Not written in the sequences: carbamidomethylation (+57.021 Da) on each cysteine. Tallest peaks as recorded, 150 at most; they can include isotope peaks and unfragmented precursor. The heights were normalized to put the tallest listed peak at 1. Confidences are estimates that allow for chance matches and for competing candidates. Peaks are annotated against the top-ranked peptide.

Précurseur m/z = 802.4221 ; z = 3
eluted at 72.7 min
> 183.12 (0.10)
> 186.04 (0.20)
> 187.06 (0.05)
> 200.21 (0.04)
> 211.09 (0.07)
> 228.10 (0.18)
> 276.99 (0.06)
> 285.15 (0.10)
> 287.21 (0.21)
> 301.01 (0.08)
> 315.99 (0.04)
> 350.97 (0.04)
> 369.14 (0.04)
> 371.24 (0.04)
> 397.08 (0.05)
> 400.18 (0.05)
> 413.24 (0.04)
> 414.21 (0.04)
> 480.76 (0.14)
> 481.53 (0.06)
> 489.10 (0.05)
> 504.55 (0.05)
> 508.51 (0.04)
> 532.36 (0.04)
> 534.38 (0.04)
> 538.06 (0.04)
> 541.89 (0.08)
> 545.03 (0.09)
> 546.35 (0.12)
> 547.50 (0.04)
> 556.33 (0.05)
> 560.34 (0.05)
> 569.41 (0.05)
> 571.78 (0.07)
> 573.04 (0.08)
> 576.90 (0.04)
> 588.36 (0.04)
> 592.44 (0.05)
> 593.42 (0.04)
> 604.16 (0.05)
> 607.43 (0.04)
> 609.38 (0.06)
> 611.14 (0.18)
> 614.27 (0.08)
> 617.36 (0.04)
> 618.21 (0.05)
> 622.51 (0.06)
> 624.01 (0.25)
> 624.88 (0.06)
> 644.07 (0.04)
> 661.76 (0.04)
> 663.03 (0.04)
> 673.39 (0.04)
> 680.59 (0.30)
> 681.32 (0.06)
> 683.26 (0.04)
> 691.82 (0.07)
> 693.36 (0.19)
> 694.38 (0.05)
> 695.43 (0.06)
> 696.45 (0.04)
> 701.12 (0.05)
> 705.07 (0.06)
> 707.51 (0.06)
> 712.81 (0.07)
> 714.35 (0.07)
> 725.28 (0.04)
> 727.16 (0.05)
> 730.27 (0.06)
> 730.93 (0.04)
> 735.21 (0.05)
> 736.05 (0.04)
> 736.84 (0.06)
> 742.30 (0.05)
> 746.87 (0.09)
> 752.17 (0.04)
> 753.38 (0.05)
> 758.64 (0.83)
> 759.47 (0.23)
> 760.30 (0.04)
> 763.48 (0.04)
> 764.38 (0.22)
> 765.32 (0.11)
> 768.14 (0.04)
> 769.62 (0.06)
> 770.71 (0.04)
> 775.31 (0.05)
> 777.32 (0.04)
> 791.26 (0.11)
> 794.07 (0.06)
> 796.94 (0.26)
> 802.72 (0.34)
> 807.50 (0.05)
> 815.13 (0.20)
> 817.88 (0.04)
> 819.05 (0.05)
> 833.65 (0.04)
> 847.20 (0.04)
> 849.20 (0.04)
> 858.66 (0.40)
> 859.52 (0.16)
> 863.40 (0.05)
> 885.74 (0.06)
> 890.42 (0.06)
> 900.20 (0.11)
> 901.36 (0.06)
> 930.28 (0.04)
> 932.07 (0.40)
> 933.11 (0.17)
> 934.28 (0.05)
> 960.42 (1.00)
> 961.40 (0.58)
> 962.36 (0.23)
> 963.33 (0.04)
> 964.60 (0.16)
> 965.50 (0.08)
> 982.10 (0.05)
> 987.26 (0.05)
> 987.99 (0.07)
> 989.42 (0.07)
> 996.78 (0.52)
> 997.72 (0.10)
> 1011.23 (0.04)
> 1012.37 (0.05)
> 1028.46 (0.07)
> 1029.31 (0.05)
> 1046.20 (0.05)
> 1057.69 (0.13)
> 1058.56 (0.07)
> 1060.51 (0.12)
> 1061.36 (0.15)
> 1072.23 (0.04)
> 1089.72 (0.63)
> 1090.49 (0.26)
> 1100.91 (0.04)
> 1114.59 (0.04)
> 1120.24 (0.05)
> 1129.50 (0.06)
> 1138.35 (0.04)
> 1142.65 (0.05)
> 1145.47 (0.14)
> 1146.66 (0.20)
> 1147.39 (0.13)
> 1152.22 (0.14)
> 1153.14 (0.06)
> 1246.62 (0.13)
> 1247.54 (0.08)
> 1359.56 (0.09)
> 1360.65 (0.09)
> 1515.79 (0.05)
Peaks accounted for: b2 at 228.10; b3 at 285.15; y10^2 at 480.76; y11^2 at 545.03; y6 at 546.35; y6 isotope at 547.50; y18^3 or y12^2 at 573.04; y13^2 at 624.01; y14^2 at 680.59; y7 at 693.36; y7 isotope at 694.38; y16^2 at 758.64; y8 at 764.38; y8 isotope at 765.32; b7 at 777.32; y17^2 at 815.13; y18^2 at 858.66; y9 at 863.40; b8 at 890.42; y19^2 at 932.07; y10 at 960.42; y10 isotope at 961.40; y20^2 at 996.78; y21^2 at 1061.36; y22^2 at 1089.72; y12 at 1145.47; y23^2 at 1146.66; y13 at 1246.62; y13 isotope at 1247.54; y14 at 1359.56; y14 isotope at 1360.65; y16 at 1515.79
Peptide matches:
1. LNGEEM[Oxidation]SIGVITGKPVAFGGSLGR, 0.99
Chemical formula: C104H173N29O34S; Precursor error: +1.0 ppm; Share of listed intensity explained: 47%; Source protein: Glutamate dehydrogenase (gluD, D6GU59); Residues the ladder does not order: G9-V10, G19-R24

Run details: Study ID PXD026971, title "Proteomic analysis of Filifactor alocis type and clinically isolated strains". Biological source: Filifactor alocis. The proteins underwent trypsin digestion. The peptide ions were fragmented by HCD; the mass spectrometer was Orbitrap Fusion. The fragment scans are low resolution (about ±0.5 m/z).